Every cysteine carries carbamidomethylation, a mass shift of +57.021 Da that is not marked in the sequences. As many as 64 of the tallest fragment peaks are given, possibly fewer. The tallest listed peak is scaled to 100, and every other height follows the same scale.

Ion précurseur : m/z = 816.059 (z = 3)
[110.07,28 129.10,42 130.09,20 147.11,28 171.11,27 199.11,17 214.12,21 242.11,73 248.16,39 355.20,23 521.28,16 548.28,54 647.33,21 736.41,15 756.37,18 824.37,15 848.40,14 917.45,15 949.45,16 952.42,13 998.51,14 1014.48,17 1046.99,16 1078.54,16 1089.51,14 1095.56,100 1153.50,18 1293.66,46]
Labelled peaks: 147.11 y1, 248.16 y2, 736.41 y6, 998.51 y8, 1095.56 y9, 548.28 y9 2+, 1293.66 y11, 647.33 y11 2+, 824.37 b7, 952.42 b8, 1153.50 b11, 129.10 y1-H2O, 130.09 y1-NH3, 1078.54 y9-NH3, 171.11 internal LG, 199.11 internal PT, 242.11 internal GSP, 110.07 imm. H
Hits:
* [Carbamyl]-N[Deamidated]VLGHMQQGGSPTPFDRNFATK - weak
* [Carbamyl]-NVLGHMQ[Deamidated]QGGSPTPFDRNFATK - very weak
Same sequence; the site is what is uncertain.
From protein: ATP-dependent 6-phosphofructokinase, muscle type (PFKM, P08237)
Position in protein: 657-678
Organism: Homo sapiens

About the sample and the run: The biological source of the sample is Homo sapiens. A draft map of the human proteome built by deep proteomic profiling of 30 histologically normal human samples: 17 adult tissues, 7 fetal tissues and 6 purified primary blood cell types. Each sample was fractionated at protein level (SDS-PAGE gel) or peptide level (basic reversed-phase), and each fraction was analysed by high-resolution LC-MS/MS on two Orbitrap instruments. The sample: clinical group: histologically normal; time: adult; material: frontal cortex; extract: basic reversed-phase peptide fractionation; method: basic reversed-phase fractionation, LTQ Orbitrap Elite; fraction: 03. The digesting enzyme was trypsin. Frag. method: HCD.